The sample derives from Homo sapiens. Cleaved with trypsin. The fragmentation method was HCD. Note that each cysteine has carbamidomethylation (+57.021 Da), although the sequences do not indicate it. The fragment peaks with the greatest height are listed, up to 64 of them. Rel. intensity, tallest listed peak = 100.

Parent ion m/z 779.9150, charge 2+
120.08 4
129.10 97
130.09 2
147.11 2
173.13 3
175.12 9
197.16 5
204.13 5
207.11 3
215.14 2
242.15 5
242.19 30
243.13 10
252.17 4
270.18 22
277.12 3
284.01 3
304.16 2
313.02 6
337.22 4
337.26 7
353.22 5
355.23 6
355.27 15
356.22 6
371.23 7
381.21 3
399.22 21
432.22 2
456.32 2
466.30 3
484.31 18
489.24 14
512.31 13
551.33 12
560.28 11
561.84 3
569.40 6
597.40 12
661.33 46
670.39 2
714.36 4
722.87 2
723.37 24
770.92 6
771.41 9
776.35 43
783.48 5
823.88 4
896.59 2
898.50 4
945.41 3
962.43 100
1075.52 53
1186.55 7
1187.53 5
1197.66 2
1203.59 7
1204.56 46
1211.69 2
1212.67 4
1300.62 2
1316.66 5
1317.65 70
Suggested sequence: IKLQ(+0.98)IWDTAGQER (low, 40%); IKLQ(+0.98)LWDTAGQER (low, 40%); IKIQ(+0.98)LWDTAGQER (very low, 15%)
I/L variants: identical fragment masses.
Measured neutral mass: 1557.815 Da
Fragment ions for the leading candidate: y8 (962.43), y11 (1317.65), y9 (1075.52), y10 (1204.56), y6 (661.33), y7 (776.35), b2 (242.19), y12^2+ (723.37), b4 (484.31), b3 (355.27), y4 (489.24), b5 (597.40), y5 (560.28), LQ(+0.98) internal (243.13), precursor-NH3^2+ (771.41), y1 (175.12), KLQ(+0.98) internal (371.23), b3-H2O (337.26), y10-H2O (1186.55), a5 (569.40), precursor-H2O^2+ (770.92), LQ(+0.98)I internal (356.22), b6 (783.48), y10-NH3 (1187.53), b7 (898.50), y12-H2O^2+ (714.36), y8-NH3 (945.41), b4-H2O (466.30), y2 (304.16), y3 (432.22), LQ(+0.98)-CO internal (215.14), y11-NH3 (1300.62), a4 (456.32)